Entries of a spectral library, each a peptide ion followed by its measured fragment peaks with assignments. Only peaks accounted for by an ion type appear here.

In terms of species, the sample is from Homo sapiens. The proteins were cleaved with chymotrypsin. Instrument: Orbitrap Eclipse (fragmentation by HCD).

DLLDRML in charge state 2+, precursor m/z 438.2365
(132.102, 35) <y1>
(199.181, 111) <internal LL-CO>
(201.124, 999) <a2>
(227.176, 31) <internal LL>
(229.118, 146) <b2>
(263.142, 16) <y2>
(272.135, 18) <internal DR>
(385.220, 61) <internal LDR>
(402.219, 31) <y3-NH3>
(419.245, 182) <y3>
(516.264, 32) <y4-H2O>
(534.272, 490) <y4>
(613.330, 31) <b5>
(647.355, 954) <y5>
(760.445, 13) <y6>
Est. probability: 0.99

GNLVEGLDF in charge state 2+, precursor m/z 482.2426
(120.081, 817) <Imm-F>
(143.118, 182) <internal GL-CO>
(144.077, 21) <a2>
(155.045, 103) <b2-NH3>
(166.086, 999) <y1>
(169.061, 38) <internal EG-H2O>
(171.113, 150) <internal GL>
(172.072, 699) <b2>
(185.165, 61) <internal LV-CO>
(187.072, 96) <internal EG>
(200.140, 20) <internal NL-CO>
(201.123, 65) <internal VE-CO>
(213.160, 56) <internal LV>
(228.135, 30) <internal NL>
(229.118, 188) <internal VE>
(257.161, 204) <a3>
(263.103, 136) <y2-H2O>
(267.145, 24) <b3-H2O>
(268.130, 26) <b3-NH3>
(281.114, 670) <y2>
(282.145, 132) <internal EGL-H2O>
(285.156, 807) <b3>
(286.140, 250) <internal VEG>
(300.156, 56) <internal EGL>
(356.230, 68) <a4>
(367.199, 57) <b4-NH3>
(384.225, 89) <b4>
(394.202, 22) <y3>
(399.224, 51) <internal LVEG>
(415.183, 135) <internal EGLD>
(433.208, 38) <y4-H2O>
(451.222, 35) <y4>
(485.274, 22) <a5>
(496.243, 26) <b5-NH3>
(513.266, 40) <b5>
(552.277, 22) <b6-H2O>
(553.260, 45) <b6-NH3>
(570.289, 46) <b6>
(580.263, 29) <y5>
(666.345, 25) <b7-NH3>
Est. probability: 0.99

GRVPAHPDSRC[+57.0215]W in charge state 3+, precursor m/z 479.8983
(133.043, 47) <Imm-C(cam)>
(159.091, 63) <Imm-W>
(169.133, 42) <internal VP-CO>
(185.091, 52) <internal PD-CO>
(197.103, 67) <b2-NH3>
(197.128, 25) <internal VP>
(205.097, 25) <y1>
(213.086, 58) <internal PD>
(214.129, 70) <b2>
(285.202, 34) <a3>
(306.154, 30) <internal PAH>
(309.677, 147) <b6^2>
(313.198, 91) <b3>
(365.128, 57) <y2>
(410.673, 510) <y6^2>
(415.717, 47) <b8^2>
(456.220, 36) <internal PDSR>
(537.280, 28) <b10^2>
(563.250, 44) <y9^2>
(590.352, 386) <a6>
(601.322, 32) <b6-NH3>
(608.261, 741) <y4>
(616.247, 32) <internal PDSRC[+57.0215]>
(618.347, 558) <b6>
(723.287, 569) <y5>
(820.339, 999) <y6>
Est. probability: 0.99